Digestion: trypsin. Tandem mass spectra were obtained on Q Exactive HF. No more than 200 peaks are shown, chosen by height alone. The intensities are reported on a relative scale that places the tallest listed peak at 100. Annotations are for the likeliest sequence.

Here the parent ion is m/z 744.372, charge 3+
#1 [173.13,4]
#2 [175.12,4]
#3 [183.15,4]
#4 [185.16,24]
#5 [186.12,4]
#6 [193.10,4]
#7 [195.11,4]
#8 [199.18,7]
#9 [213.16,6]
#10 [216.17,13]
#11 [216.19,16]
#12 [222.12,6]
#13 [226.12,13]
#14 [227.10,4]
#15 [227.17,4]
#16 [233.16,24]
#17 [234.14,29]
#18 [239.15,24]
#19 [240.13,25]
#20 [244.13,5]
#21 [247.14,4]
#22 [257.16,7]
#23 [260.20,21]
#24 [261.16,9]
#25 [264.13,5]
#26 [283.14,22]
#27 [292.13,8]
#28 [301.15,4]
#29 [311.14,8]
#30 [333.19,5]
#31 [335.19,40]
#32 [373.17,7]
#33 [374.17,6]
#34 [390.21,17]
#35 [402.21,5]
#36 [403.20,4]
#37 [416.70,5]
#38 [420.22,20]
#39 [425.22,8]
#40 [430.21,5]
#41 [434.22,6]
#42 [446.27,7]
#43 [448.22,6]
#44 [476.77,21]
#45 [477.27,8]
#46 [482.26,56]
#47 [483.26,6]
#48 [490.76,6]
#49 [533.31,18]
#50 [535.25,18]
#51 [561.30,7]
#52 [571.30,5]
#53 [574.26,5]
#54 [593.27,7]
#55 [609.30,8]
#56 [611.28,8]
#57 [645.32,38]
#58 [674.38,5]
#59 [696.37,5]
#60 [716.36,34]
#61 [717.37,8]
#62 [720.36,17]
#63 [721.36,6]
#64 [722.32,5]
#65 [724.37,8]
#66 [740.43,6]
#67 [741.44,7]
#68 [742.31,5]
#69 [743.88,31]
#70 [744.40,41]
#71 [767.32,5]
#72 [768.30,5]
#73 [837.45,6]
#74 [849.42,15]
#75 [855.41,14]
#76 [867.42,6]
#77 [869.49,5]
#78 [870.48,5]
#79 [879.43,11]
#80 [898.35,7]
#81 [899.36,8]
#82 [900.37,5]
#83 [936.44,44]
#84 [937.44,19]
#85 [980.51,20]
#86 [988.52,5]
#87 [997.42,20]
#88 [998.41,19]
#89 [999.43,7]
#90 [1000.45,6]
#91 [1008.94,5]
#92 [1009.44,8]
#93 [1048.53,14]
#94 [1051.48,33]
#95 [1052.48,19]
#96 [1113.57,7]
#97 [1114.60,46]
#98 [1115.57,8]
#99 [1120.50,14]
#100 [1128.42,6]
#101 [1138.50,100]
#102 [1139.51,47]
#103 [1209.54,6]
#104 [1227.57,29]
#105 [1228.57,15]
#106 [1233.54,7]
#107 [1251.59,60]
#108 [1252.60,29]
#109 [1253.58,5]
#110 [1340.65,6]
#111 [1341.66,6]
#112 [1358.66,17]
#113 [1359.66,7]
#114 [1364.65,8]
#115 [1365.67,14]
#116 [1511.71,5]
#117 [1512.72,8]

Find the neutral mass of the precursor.
First m/z − 1.00728, then × 3: 2230.094 Da.

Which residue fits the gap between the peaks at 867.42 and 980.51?
The separation is 113.09, consistent with leucine or isoleucine (L/I) at residue mass 113.08.

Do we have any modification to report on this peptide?
Yes. Reportable: deamidation on N4.

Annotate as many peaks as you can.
[(234.14, "y(2)+"), (335.19, "y(3)+"), (482.26, "y(4)+"), (645.32, "y(5)+"), (716.36, "y(6)+"), (879.43, "y(7)+"), (936.44, "y(8)+"), (1051.48, "y(9)+"), (1138.50, "y(10)+"), (1251.59, "y(11)+"), (1364.65, "y(12)+"), (257.16, "b(2)+"), (420.22, "b(3)+"), (535.25, "b(4)+"), (720.36, "b(6)+"), (867.42, "b(7)+"), (434.22, "b(7)++"), (980.51, "b(8)+"), (490.76, "b(8)++"), (1120.50, "y(10)-H2O+"), (239.15, "b(2)-H2O+"), (240.13, "b(2)-NH3+"), (402.21, "b(3)-H2O+"), (403.20, "b(3)-NH3+"), (574.26, "b(5)-H2O+"), (849.42, "b(7)-H2O+"), (425.22, "b(7)-H2O++"), (186.12, "int. GK"), (199.18, "int. IL-CO"), (227.17, "int. IL"), (233.16, "int. FI-CO"), (261.16, "int. FI"), (264.13, "int. QY-CO"), (283.14, "int. YF-CO"), (292.13, "int. QY"), (301.15, "int. N(deam)GK"), (311.14, "int. YF"), (333.19, "int. GKF"), (373.17, "int. LSDG"), (448.22, "int. N(deam)GKF"), (483.26, "y(4)+ iso1"), (717.37, "y(6)+ iso1"), (937.44, "y(8)+ iso1"), (1052.48, "y(9)+ iso1"), (1139.51, "y(10)+ iso1"), (1252.60, "y(11)+ iso1"), (1365.67, "y(12)+ iso1")]

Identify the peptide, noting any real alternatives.
KQYN(deam)GKFILSDGYAYFTSK, 0.90

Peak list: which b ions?
b2, b3, b4, b6, b7 and b8.

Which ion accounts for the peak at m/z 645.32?
m/z 645.32: y(5)+, the last 5 residues (YFTSK), charge 1+.

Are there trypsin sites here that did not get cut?
2, on the C-terminal side of K1 and K6.

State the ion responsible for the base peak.
The peak at m/z 1138.50 is assigned to y(10)+, which represents the last 10 residues (SDGYAYFTSK), charge 1+.